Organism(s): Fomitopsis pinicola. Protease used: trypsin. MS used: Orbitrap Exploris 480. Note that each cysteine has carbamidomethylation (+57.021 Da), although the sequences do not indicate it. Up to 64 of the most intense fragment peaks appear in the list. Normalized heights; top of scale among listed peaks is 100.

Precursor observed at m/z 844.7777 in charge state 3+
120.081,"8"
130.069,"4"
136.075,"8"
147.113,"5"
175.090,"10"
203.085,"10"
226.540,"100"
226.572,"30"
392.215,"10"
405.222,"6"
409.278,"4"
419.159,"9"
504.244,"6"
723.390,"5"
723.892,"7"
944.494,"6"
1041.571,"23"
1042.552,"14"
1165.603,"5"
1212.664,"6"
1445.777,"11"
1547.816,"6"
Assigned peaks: 147.113 = y1; 392.215 = y4; 944.494 = y8; 1041.571 = y9; 1445.777 = y13; 723.390 = y13^2; 1165.603 = y21^2; 203.085 = b2; 419.159 = b4; 175.090 = a2; 405.222 = int(PHAV); 136.075 = imm(Y); 723.892 = y13^2 M+1
Ranked matches:
#1 MATDILNNITPHAVPYLYIGSTK (90%)
Mods: none
Molecular formula: C115H182N28O34S
Calculated mass: 2531.3094 Da
Measured neutral mass: 2531.311 Da